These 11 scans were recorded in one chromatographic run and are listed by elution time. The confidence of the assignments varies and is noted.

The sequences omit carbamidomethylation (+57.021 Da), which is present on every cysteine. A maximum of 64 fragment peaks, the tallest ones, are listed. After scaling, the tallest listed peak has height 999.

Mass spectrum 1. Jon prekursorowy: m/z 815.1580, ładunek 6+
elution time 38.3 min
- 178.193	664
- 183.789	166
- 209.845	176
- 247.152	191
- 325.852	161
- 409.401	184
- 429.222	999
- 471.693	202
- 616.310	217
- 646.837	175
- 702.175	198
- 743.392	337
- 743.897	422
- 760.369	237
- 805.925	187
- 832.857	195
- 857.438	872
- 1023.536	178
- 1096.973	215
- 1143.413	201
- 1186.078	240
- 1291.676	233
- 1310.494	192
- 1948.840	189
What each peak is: -
Sequences that fit: unassigned

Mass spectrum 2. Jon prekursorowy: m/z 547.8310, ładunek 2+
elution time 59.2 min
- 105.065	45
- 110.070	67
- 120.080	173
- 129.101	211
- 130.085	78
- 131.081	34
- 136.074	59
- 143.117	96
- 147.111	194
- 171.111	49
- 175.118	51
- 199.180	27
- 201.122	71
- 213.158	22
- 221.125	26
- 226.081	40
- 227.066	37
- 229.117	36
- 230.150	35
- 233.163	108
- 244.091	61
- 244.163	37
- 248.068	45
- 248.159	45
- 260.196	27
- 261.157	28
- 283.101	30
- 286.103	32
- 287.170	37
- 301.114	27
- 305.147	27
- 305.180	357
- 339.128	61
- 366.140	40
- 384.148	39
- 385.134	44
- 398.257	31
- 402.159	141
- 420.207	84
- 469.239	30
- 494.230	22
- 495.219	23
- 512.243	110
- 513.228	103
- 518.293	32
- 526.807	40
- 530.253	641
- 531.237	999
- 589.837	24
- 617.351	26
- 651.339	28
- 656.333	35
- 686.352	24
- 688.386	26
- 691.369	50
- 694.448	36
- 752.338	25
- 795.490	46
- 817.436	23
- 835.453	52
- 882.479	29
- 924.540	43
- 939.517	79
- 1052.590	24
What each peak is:
147.111,y1
260.196,y2
694.448,y6
795.490,y7
398.257,y7++
924.540,y8
171.111,b2
651.339,b6
835.453,b8
129.101,y1-H2O
130.085,y1-NH3
817.436,b8-H2O
143.117,a2
110.070,imm H
Sequences that fit:
1. GLETHLIALK (prob. 0.90)
Error: -1.9 ppm; Matched intensity: 19%; Order taken from the database: G1-L2, H5-L6, I7-A8

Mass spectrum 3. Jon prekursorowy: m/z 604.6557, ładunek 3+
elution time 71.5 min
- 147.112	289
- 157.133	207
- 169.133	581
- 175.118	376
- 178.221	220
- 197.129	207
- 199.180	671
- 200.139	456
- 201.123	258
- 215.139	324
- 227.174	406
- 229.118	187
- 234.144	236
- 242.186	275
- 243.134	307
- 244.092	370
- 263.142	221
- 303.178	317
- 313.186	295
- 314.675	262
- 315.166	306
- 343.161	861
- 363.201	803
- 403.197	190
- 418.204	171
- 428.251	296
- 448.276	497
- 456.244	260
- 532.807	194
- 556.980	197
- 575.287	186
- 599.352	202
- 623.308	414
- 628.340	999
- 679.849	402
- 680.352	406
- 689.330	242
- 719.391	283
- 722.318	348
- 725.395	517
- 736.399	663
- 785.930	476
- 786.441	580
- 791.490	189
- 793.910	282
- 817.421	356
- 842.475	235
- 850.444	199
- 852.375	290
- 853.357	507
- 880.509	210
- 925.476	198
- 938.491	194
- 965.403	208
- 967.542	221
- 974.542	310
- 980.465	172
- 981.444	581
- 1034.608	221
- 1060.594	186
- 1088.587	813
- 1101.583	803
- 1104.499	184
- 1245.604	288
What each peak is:
147.112,y1
575.287,y5
689.330,y6
817.421,y7
1245.604,y11
623.308,y11++
679.849,y12++
736.399,y13++
785.930,y14++
680.352,y12++ 13C
Sequences that fit:
1. SGPVILADEIKNPAMEK (prob. 0.90)
Error: -2.5 ppm; Matched intensity: 16%; Order taken from the database: S1-P3, A7-I10, P13-E16

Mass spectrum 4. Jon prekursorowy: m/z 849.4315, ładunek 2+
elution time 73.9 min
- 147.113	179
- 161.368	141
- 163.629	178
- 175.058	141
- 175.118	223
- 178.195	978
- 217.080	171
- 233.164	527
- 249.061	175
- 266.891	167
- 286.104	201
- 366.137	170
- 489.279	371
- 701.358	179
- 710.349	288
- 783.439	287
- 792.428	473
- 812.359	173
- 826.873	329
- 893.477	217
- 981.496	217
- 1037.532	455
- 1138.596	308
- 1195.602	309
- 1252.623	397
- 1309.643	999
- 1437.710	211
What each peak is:
175.118,y1
489.279,y4
792.428,y7
893.477,y8
1037.532,y10
1138.596,y11
1195.602,y12
1252.623,y13
1309.643,y14
1437.710,y15
710.349,y15-H2O++
233.164,a2
Sequences that fit:
1. FLQGGGTGSTGFVSNLR (prob. 0.99)
Error: -2.8 ppm; Matched intensity: 56%; Order taken from the database: F1-L2, G8-S9, G11-V13, S14-L16

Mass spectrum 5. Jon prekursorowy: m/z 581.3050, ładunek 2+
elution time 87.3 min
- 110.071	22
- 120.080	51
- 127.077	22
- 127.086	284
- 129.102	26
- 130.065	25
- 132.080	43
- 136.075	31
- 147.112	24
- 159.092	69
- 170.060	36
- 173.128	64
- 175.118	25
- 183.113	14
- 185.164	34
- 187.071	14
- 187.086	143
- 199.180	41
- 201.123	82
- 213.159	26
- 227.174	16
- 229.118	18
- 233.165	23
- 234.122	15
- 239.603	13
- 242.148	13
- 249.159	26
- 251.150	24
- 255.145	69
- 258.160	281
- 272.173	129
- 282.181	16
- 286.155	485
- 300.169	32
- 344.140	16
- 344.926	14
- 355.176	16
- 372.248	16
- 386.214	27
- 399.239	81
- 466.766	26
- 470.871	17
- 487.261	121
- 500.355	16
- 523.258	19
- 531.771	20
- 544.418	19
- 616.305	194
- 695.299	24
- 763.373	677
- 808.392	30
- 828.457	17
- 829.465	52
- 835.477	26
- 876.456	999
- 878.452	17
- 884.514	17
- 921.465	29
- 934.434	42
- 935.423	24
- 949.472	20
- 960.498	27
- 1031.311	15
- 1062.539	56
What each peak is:
175.118,y1
272.173,y2
386.214,y3
487.261,y4
616.305,y5
763.373,y6
876.456,y7
1062.539,y8
531.771,y8++
286.155,b2
399.239,b3
255.145,y2-NH3
523.258,y8-NH3++
258.160,a2
300.169,int. WL
120.080,imm F
159.092,imm W
Sequences that fit:
1. VWLFETNPR (prob. 0.99)
Error: -2.1 ppm; Matched intensity: 68%; Order taken from the database: none

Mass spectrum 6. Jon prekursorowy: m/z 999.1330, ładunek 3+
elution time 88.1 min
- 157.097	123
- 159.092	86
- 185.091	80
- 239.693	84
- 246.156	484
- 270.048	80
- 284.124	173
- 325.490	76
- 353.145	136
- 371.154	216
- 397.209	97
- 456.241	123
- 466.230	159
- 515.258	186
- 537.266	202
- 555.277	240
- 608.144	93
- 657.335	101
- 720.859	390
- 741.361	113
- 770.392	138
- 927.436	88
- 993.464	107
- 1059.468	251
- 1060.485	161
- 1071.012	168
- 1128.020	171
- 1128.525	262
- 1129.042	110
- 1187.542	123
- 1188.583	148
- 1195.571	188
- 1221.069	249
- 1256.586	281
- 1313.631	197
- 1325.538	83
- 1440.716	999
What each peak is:
246.156,y2
515.258,y5
657.335,y7
1059.468,y11
1187.542,y12
1440.716,y15
720.859,y15++
770.392,y16++
1128.020,y23++
1221.069,y24++
1256.586,y25++
185.091,b2
371.154,b4
555.277,b6
741.361,b7
927.436,b9
353.145,b4-H2O
466.230,b5-H2O
537.266,b6-H2O
157.097,a2
993.464,precursor-NH3+++
284.124,int. PGE
397.209,int. PGEL
159.092,imm W
1128.525,y23++ 13C
Sequences that fit:
1. SPGELAWDAAEEAEVPGVKGSEEAAPGDAR (prob. 0.90)
Error: -2.4 ppm; Matched intensity: 78%; Order taken from the database: S1-P2, G3-E4, D8-A9, A10-E14, P16-V18, G20-E23, P26-D28, A29-R30

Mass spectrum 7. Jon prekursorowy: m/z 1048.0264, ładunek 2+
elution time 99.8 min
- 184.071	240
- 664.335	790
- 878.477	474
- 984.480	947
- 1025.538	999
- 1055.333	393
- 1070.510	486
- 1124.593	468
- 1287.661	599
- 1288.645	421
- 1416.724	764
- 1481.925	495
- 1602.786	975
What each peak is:
664.335,y6
878.477,y8
1025.538,y9
1124.593,y10
1287.661,y11
1416.724,y12
1602.786,y14
1070.510,b9
Sequences that fit:
1. LLEHGEEYVFTLPSAYAR (prob. 0.90)
Error: -1.9 ppm; Matched intensity: 69%; Order taken from the database: L1-H4, G5-E6, T11-L12, P13-R18

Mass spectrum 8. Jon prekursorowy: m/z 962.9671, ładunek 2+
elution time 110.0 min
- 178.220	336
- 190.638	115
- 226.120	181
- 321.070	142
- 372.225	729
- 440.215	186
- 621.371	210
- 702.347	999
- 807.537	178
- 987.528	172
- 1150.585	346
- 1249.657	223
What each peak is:
372.225,y3
987.528,y8
1150.585,y9
1249.657,y10
Sequences that fit:
1. ELCCLVYTSWQIPQK (prob. 0.90)
Error: -1.4 ppm; Matched intensity: 39%; Order taken from the database: E1-L5, T8-I12, P13-K15

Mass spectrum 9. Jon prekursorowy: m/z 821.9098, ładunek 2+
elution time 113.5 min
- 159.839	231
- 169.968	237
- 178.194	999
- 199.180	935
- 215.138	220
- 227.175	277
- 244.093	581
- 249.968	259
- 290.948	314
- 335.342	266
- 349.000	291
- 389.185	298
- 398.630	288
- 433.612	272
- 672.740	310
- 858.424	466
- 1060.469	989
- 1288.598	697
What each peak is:
858.424,y7
1060.469,y9
1288.598,y11
227.175,b2
199.180,a2
244.093,int. QD
Sequences that fit:
1. IIQDLSDSCFGFLK (prob. 0.90)
Error: -1.3 ppm; Matched intensity: 50%; Order taken from the database: D4-L5, S6-D7, S8-K14

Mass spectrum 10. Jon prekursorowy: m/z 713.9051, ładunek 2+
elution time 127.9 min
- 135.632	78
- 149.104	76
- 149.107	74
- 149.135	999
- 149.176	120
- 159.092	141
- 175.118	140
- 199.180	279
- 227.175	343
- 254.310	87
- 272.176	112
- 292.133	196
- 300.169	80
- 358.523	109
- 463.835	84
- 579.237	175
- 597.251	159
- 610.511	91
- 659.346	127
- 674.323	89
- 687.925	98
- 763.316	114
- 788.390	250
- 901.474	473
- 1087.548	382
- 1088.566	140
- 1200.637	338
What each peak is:
175.118,y1
659.346,y5
788.390,y6
901.474,y7
1087.548,y8
1200.637,y9
227.175,b2
199.180,a2
272.176,int. LW-CO
300.169,int. LW
159.092,imm W
Sequences that fit:
1. LLLWLEQNLER (prob. 0.99)
Error: -1.6 ppm; Matched intensity: 50%; Order taken from the database: Q7-E10

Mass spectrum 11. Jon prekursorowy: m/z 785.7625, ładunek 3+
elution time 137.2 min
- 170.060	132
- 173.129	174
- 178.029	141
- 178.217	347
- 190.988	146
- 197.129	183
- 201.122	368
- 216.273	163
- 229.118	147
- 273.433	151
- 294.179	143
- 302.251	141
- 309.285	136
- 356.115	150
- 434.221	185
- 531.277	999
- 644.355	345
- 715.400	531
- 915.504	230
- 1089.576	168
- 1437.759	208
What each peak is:
434.221,y4
531.277,y5
644.355,y6
715.400,y7
915.504,y9
1089.576,y11
201.122,b2
173.129,a2
229.118,int. LD
Sequences that fit:
1. TVLGQQILGQLDSSSLALPSEAK (prob. 0.90)
Error: -1.5 ppm; Matched intensity: 61%; Order taken from the database: T1-V2, L3-D12, S15-L16, S20-K23

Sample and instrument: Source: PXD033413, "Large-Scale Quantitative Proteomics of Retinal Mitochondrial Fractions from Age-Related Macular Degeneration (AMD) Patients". Taxon: Homo sapiens. Digestion: trypsin. Data acquired on Orbitrap Fusion Lumos.